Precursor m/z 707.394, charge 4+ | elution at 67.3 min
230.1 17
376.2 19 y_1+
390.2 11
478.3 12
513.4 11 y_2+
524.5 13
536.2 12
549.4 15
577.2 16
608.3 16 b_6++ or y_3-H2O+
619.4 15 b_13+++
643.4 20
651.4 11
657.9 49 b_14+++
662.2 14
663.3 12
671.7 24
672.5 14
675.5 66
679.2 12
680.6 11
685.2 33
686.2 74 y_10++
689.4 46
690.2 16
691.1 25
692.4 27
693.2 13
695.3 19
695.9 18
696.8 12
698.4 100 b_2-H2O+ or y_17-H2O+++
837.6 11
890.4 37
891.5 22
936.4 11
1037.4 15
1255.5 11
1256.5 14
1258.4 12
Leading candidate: [+229.1629]-K[+229.1629]EEELQGALARGDDETLHK[+229.1629] - high, 90%
Mods: a TMT 6/10/11-plex tag on the N-terminus, a TMT 6/10/11-plex tag on K1 and a TMT 6/10/11-plex tag on K19; Monoisotopic mass: 2825.5492 Da; Share of listed intensity explained: 31%; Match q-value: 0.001; Measured neutral mass: 2825.547 Da; Residues whose order the peaks leave open: K1-L9, A10-D13, E15-L17

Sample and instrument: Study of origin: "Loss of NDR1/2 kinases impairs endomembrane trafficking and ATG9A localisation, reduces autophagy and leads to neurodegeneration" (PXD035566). The sample was sourced from Mus musculus. Sample details: strain: C57BL/6J background; material: hippocampus; time: postnatal day 20; extract: total proteome (phospho-enrichment flow-through), high-pH reversed-phase fraction; tmt mix: 5 control and 5 Ndr1/2 double knockout hippocampi; fraction: high-pH fraction 4. Digestion was done with trypsin. For these measurements the instrument was Orbitrap Eclipse and fragmentation was done by CID. Fragment m/z values are accurate only to about 0.5.